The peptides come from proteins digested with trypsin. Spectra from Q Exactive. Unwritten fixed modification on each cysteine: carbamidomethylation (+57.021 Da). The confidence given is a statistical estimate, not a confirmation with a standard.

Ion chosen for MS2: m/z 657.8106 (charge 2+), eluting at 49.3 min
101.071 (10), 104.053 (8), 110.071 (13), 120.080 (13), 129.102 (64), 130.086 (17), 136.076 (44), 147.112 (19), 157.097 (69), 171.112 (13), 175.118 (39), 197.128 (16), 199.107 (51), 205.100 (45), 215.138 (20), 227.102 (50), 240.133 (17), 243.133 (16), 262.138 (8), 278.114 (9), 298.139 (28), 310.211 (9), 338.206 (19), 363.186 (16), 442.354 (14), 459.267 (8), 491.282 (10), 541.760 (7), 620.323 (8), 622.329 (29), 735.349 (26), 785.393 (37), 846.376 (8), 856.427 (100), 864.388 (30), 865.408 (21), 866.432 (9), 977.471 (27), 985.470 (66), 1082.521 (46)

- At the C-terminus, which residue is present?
  The residue is arginine (R).

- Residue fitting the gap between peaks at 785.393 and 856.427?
  Gap: 71.034 | Match: alanine (A) | Residue mass: 71.037

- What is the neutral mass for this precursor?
  (m/z − 1.00728) × 2 = 1313.607 Da.

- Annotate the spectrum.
  856.427 -> y7; 985.470 -> y8; 199.107 -> internal-PE-CO; 227.102 -> internal-PE; 1082.521 -> y9; 205.100 -> a2; 136.076 -> immonium Y; 175.118 -> y1; 785.393 -> y6; 622.329 -> y5; 298.139 -> internal-PEA; 171.112 -> internal-LG; 278.114 -> internal-YN; 459.267 -> y4; 104.053 -> immonium M; 541.760 -> y9++

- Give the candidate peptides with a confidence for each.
  TMPEAYYNLGR 0.99